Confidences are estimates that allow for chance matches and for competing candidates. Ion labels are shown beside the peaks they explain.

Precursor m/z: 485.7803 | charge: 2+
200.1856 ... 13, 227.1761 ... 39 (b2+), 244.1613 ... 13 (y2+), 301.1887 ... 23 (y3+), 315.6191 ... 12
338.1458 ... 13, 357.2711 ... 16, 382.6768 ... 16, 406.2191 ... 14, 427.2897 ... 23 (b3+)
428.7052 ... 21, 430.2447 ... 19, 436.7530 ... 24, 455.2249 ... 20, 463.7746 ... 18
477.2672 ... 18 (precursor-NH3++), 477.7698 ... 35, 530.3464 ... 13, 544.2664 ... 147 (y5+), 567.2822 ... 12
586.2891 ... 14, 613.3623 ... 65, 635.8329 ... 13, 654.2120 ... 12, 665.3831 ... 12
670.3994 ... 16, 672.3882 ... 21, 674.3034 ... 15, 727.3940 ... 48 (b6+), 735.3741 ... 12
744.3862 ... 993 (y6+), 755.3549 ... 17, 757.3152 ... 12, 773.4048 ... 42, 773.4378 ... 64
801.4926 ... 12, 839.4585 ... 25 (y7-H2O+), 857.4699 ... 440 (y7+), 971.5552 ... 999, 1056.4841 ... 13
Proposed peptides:
1) ILK(lac)NEGPK (confidence 75%)
Measured neutral mass: 969.546 Da

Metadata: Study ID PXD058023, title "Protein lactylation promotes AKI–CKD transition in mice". Source organism: Mus musculus. Conditions of this sample: material: kidney. Digested with trypsin. The spectra were recorded on timsTOF Pro. Note that fragments of known charge are reported as if singly charged.